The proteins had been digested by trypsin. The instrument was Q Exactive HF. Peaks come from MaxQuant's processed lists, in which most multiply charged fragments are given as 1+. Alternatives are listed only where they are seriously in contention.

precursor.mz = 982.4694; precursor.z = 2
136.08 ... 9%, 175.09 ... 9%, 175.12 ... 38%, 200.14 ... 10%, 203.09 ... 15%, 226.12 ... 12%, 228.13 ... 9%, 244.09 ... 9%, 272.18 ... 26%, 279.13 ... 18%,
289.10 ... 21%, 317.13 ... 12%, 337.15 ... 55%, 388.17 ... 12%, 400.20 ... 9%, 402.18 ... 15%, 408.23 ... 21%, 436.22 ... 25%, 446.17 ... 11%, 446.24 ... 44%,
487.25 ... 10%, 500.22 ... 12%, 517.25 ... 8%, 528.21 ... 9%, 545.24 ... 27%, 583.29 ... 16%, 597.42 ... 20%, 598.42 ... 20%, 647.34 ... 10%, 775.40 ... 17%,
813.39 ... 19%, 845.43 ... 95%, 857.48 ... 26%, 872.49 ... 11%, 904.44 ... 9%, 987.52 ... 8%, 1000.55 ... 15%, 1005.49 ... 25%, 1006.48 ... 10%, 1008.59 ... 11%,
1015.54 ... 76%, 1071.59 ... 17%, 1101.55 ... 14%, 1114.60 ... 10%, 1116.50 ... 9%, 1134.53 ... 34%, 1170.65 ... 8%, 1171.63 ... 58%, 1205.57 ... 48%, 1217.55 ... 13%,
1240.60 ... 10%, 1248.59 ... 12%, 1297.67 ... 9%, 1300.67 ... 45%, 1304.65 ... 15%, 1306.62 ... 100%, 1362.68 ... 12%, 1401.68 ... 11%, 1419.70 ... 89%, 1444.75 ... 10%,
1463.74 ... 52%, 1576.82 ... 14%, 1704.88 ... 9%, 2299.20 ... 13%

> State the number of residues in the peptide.
18 amino acid residues.

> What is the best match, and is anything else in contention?
AMENVLTAETETLDGVDR [99%]

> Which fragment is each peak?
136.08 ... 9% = none, 175.09 ... 9% = a2, 175.12 ... 38% = y1, 200.14 ... 10% = none, 203.09 ... 15% = b2, 226.12 ... 12% = none, 228.13 ... 9% = none, 244.09 ... 9% = none, 272.18 ... 26% = none, 279.13 ... 18% = none,
289.10 ... 21% = none, 317.13 ... 12% = none, 337.15 ... 55% = none, 388.17 ... 12% = none, 400.20 ... 9% = none, 402.18 ... 15% = none, 408.23 ... 21% = none, 436.22 ... 25% = none, 446.17 ... 11% = b4, 446.24 ... 44% = y4,
487.25 ... 10% = none, 500.22 ... 12% = none, 517.25 ... 8% = a5, 528.21 ... 9% = b5-NH3, 545.24 ... 27% = b5, 583.29 ... 16% = none, 597.42 ... 20% = none, 598.42 ... 20% = none, 647.34 ... 10% = none, 775.40 ... 17% = y7,
813.39 ... 19% = b8-NH3, 845.43 ... 95% = none, 857.48 ... 26% = none, 872.49 ... 11% = none, 904.44 ... 9% = y8, 987.52 ... 8% = none, 1000.55 ... 15% = none, 1005.49 ... 25% = y9, 1006.48 ... 10% = none, 1008.59 ... 11% = none,
1015.54 ... 76% = none, 1071.59 ... 17% = none, 1101.55 ... 14% = none, 1114.60 ... 10% = none, 1116.50 ... 9% = none, 1134.53 ... 34% = y10, 1170.65 ... 8% = none, 1171.63 ... 58% = none, 1205.57 ... 48% = y11, 1217.55 ... 13% = none,
1240.60 ... 10% = none, 1248.59 ... 12% = none, 1297.67 ... 9% = none, 1300.67 ... 45% = none, 1304.65 ... 15% = none, 1306.62 ... 100% = y12, 1362.68 ... 12% = none, 1401.68 ... 11% = y13-H2O, 1419.70 ... 89% = y13, 1444.75 ... 10% = none,
1463.74 ... 52% = none, 1576.82 ... 14% = none, 1704.88 ... 9% = none, 2299.20 ... 13% = none

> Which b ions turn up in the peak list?
b2, b4 and b5.

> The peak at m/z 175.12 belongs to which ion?
The peak at m/z 175.12 is y1: the last residue (R), charge 1+.

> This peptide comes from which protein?
Alkaline shock response membrane anchor protein AmaP (SRIMR7_31920, A0ABY3ZAH1), residues 117 to 134.